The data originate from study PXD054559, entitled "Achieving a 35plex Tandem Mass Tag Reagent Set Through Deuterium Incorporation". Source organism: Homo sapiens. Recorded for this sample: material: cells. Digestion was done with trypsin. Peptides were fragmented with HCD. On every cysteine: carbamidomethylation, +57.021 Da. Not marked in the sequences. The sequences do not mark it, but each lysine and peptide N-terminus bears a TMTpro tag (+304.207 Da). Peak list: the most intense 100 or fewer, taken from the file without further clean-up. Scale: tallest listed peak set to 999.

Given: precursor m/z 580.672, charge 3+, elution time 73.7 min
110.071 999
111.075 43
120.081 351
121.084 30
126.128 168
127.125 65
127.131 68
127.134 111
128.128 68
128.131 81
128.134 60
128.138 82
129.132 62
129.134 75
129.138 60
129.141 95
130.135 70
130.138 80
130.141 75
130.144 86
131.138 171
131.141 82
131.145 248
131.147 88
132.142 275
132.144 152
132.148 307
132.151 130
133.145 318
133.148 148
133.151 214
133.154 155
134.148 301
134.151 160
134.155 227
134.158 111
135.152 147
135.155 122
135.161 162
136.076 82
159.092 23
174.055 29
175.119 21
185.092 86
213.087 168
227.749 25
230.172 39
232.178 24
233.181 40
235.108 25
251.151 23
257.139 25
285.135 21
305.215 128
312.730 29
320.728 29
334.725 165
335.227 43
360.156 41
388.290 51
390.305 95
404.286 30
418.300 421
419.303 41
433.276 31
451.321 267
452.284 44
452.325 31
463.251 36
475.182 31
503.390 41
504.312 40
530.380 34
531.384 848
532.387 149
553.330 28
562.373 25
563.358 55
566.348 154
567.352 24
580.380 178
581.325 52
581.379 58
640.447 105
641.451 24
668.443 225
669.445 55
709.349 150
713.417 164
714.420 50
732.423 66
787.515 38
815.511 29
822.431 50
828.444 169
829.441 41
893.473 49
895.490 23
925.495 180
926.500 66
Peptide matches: {"IIHFPDFDK": "99%"}
Elemental formula: C71[13C]14H128N14[15N]4O20
Theoretical neutral mass: 1738.9903 Da
Intensity explained: 89%
Bond coverage: 8 of 8
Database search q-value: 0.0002
Source protein: Nucleotide sugar transporter SLC35D2 (SLC35D2, Q76EJ3)
Residues: 80-88
Precursor neutral mass: 1738.994 Da
Fragment matches: 110.071: immonium H; 111.075: immonium H isotope; 120.081: immonium F; 121.084: immonium F isotope; 126.128: reporter ion; 127.125: reporter ion; 127.131: reporter ion; 127.134: reporter ion; 128.128: reporter ion; 128.131: reporter ion; 128.134: reporter ion; 128.138: reporter ion; 129.132: reporter ion; 129.134: reporter ion; 129.138: reporter ion; 129.141: reporter ion; 130.135: reporter ion; 130.138: reporter ion; 130.141: reporter ion; 130.144: reporter ion; 131.138: reporter ion; 131.141: reporter ion; 131.145: reporter ion; 131.147: reporter ion; 132.142: reporter ion; 132.144: reporter ion; 132.148: reporter ion; 132.151: reporter ion; 133.145: reporter ion; 133.148: reporter ion; 133.151: reporter ion; 133.154: reporter ion; 134.148: reporter ion; 134.151: reporter ion; 134.155: reporter ion; 134.158: reporter ion; 135.152: reporter ion; 135.155: reporter ion; 135.161: reporter ion; 185.092: internal PD-CO; 213.087: internal PD; 251.151: internal IH; 257.139: internal HF-CO; 285.135: internal HF; 305.215: cleaved tag; 334.725: b3^2+; 335.227: b3^2+ isotope; 360.156: internal FPD; 390.305: a1; 418.300: b1; 419.303: b1 isotope; 451.321: y1; 452.325: y1 isotope; 463.251: y5^2+; 475.182: internal PDFD; 503.390: a2; 531.384: b2; 532.387: b2 isotope; 566.348: y2; 567.352: y2 isotope; 640.447: a3; 641.451: a3 isotope; 668.443: b3; 669.445: b3 isotope; 713.417: y3; 714.420: y3 isotope; 787.515: a4; 815.511: b4; 828.444: y4; 829.441: y4 isotope; 925.495: y5; 926.500: y5 isotope